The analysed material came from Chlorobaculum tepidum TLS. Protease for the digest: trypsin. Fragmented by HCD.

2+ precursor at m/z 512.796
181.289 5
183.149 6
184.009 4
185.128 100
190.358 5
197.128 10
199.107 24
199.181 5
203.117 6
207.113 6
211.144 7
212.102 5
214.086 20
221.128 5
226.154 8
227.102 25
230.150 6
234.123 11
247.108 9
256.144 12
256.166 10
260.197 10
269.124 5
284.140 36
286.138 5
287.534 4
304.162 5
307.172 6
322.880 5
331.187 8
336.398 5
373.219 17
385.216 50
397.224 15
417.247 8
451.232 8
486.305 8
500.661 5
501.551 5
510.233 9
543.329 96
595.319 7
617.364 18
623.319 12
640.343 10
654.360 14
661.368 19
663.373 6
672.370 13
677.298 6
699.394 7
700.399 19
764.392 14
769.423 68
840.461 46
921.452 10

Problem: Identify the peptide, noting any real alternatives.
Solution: ALAPEPWIK
Estimated confidence: firm

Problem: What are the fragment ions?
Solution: b2+ 185.13, internal PE-CO 199.11, internal PE 227.10, internal PW-CO 256.14, b3+ 256.17, y2+ 260.20, internal PW 284.14, y6++ 385.22, internal PWI 397.22, internal PEPW 510.23, y4+ 543.33, internal PEPWI 623.32, y5-H2O+ 654.36, y5+ 672.37, y6+ 769.42, y7+ 840.46

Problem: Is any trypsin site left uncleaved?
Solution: No.

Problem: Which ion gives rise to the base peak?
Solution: m/z 185.128 is labelled b2+, which refers to the first 2 residues (AL), charge 1+.